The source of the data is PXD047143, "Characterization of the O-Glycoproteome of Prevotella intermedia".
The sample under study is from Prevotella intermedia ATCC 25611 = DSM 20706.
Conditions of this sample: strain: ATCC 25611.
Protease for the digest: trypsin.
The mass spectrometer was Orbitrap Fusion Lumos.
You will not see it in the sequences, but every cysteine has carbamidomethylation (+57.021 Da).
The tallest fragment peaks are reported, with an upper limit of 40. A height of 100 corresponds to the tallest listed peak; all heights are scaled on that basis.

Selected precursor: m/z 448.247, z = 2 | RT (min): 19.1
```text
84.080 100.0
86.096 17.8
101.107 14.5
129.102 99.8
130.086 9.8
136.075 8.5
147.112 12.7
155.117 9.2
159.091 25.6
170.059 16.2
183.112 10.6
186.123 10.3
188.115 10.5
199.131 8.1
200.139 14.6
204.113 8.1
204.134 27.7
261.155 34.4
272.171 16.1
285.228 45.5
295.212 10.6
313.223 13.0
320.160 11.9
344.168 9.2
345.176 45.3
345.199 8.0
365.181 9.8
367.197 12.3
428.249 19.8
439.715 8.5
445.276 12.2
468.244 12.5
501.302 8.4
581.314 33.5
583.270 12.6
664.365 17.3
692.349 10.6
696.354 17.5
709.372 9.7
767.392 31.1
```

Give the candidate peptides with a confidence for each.
KAIDTYGK
Match probability: 99%

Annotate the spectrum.
  147.112 y(1)
  204.134 y(2)
  367.197 y(3)
  468.244 y(4)
  583.270 y(5)
  696.354 y(6)
  767.392 y(7)
  200.139 b(2)
  313.223 b(3)
  428.249 b(4)
  129.102 y(1)-H2O
  130.086 y(1)-NH3
  186.123 y(2)-H2O
  183.112 b(2)-NH3
  295.212 b(3)-H2O
  101.107 a(1)
  285.228 a(3)
  84.080 K-NH3 immonium
  86.096 L/I immonium
  136.075 Y immonium

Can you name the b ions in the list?
b2, b3 and b4.

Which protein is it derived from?
RagB/SusD family nutrient uptake outer membrane protein (CTM53_04595, A0AAJ3VE08), residues 267 to 274 (not unique: other genes encoding it, 13).

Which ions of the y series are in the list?
y1, y2, y3, y4, y5, y6 and y7.